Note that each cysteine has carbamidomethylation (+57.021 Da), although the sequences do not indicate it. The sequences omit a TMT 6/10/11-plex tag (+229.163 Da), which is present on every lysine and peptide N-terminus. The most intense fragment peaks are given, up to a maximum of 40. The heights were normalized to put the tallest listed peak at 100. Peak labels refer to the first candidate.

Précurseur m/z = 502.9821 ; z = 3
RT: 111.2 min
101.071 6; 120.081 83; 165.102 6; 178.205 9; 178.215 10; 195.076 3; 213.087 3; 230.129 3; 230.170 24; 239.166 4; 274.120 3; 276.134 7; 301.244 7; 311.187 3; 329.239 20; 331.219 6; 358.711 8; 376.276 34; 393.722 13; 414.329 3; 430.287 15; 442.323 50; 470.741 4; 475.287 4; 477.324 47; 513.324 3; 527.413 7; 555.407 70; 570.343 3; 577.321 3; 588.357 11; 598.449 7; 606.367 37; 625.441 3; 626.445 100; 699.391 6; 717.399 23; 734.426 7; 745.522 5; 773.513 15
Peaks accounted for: 376.276 is y1, 477.324 is y2, 239.166 is y2 2+, 606.367 is y3, 734.426 is y4, 329.239 is b1, 442.323 is b2, 555.407 is b3, 626.445 is b4, 773.513 is b5, 588.357 is y3-H2O, 717.399 is y4-NH3, 358.711 is y4-H2O 2+, 301.244 is a1, 414.329 is a2, 527.413 is a3, 598.449 is a4, 745.522 is a5, 276.134 is int. FQ, 101.071 is immonium Q, 120.081 is immonium F, 230.170 is whole tag
Matches:
  VLLAFQETK (confidence 99%)
Chemical formula: C65[13C]8H121N13[15N]2O18; Calculated monoisotopic mass: 1505.9223 Da; Bonds covered: 8 of 8; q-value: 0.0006

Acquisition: Species sampled: Felis catus. The study sought serum protein biomarkers for early detection of chronic kidney disease in domestic cats. Serum from cats with chronic kidney disease and healthy control cats was profiled by shotgun proteomics in two independent cohorts. Peptides were generated by digestion with trypsin. Mass spectrometer used: Orbitrap Fusion Lumos.